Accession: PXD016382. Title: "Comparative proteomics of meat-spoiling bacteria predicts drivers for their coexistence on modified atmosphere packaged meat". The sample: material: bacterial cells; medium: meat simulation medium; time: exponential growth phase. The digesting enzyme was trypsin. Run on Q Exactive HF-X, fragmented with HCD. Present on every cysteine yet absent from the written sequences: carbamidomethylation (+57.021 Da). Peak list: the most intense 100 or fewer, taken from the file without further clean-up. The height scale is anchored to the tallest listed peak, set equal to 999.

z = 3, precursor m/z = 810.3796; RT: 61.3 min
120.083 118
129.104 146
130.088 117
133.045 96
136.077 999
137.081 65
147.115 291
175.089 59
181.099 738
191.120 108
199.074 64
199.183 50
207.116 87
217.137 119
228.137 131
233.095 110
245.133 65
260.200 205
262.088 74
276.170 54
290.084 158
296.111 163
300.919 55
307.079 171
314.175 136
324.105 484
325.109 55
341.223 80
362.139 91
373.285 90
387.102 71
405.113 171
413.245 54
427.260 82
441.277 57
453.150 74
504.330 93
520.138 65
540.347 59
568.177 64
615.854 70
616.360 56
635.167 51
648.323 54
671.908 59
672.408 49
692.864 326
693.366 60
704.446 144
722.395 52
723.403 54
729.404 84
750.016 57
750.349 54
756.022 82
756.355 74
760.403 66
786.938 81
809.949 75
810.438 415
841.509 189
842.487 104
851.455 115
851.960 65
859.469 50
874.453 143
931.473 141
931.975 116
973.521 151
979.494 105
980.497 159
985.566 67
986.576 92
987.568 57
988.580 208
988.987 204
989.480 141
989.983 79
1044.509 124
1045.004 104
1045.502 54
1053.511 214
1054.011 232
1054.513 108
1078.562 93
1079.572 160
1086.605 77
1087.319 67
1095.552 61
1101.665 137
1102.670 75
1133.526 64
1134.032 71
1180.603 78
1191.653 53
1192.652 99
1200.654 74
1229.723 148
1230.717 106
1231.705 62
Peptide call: YCEDCEDDIQLFHSIMLLK
Chance of being right: 0.99
Competing matches: none
Formula: C105H161N25O35S3
Theoretical neutral mass: 2428.0749 Da
Error: +17.3 ppm
Matched intensity: 56%
Neutral mass: 2428.117 Da
Order not fixed by the main ion series: S14-I15
Ion assignments: 147.115 is y1, 260.200 is y2, 373.285 is y3, 504.330 is y4, 704.446 is y6, 841.509 is y7, 988.580 is y8, 1101.665 is y9, 1229.723 is y10, 671.908 is y11++, 786.938 is y13++, 851.455 is y14++, 931.473 is y15++, 988.987 is y16++, 1053.511 is y17++, 1133.526 is y18++, 756.022 is y18+++, 324.105 is b2, 453.150 is b3, 568.177 is b4, 1087.319 is b8, 129.104 is y1-H2O, 130.088 is y1-NH3, 1044.509 is y17-H2O++, 296.111 is a2, 245.133 is int. IM, 262.088 is int. CE-CO, 290.084 is int. CE, 387.102 is int. CED-H2O, 405.113 is int. CED, 520.138 is int. DCED, 120.083 is imm F, 133.045 is imm C(cam), 136.077 is imm Y, 137.081 is imm Y M+1, 325.109 is b2 M+1, 672.408 is y11++ M+1, 756.355 is y18+++ M+1, 851.960 is y14++ M+1, 931.975 is y15++ M+1, 989.480 is y16++ M+1, 989.983 is y16++ M+2, 1045.004 is y17-H2O++ M+1, 1045.502 is y17-H2O++ M+2, 1054.011 is y17++ M+1, 1054.513 is y17++ M+2, 1102.670 is y9 M+1, 1134.032 is y18++ M+1, 1230.717 is y10 M+1
Likely interfering peptide: VDVLLVEQGLFETR (2+, m/z 809.46): 276.170 is y2, 314.175 is b3, 427.260 is b4, 540.347 is b5, 722.395 is y6, 979.494 is y8, 1078.562 is y9, 1191.653 is y10